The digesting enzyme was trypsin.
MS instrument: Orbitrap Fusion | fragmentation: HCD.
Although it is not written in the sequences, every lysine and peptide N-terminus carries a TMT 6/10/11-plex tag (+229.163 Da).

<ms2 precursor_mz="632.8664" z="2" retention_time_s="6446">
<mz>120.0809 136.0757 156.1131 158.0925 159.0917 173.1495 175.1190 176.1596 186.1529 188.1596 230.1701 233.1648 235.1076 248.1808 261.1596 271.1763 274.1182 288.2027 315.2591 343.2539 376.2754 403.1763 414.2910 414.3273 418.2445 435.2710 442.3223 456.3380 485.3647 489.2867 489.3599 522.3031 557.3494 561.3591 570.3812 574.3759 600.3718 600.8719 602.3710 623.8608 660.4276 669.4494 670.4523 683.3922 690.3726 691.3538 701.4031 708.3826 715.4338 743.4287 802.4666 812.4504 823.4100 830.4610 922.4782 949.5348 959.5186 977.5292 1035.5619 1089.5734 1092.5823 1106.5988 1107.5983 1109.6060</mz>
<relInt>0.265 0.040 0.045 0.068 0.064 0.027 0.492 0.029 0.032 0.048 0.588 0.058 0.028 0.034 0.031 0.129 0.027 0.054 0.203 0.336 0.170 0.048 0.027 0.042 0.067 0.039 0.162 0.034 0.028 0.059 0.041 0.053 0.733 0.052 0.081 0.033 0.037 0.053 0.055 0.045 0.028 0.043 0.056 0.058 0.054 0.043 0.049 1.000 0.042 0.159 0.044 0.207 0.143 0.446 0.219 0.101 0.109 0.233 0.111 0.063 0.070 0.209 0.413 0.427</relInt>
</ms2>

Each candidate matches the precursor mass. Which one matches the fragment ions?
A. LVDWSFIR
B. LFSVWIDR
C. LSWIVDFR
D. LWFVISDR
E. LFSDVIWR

Which one? A, LVDWSFIR.

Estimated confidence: very high
Peak labels: 120.0809 [immonium F]; 158.0925 [y1-NH3]; 159.0917 [immonium W]; 175.1190 [y1]; 230.1701 [whole tag]; 233.1648 [int(FI-CO)]; 235.1076 [int(SF)]; 261.1596 [int(FI)]; 271.1763 [y2-NH3]; 274.1182 [int(WS)]; 288.2027 [y2]; 315.2591 [a1]; 343.2539 [b1]; 414.3273 [a2]; 418.2445 [y3-NH3]; 435.2710 [y3]; 442.3223 [b2]; 522.3031 [y4]; 557.3494 [b3]; 623.8608 [parent-H2O++]; 690.3726 [y5-H2O]; 691.3538 [y5-NH3]; 708.3826 [y5]; 715.4338 [a4]; 743.4287 [b4]; 802.4666 [a5]; 812.4504 [b5-H2O]; 823.4100 [y6]; 830.4610 [b5]; 922.4782 [y7]; 949.5348 [a6]; 959.5186 [b6-H2O]; 977.5292 [b6]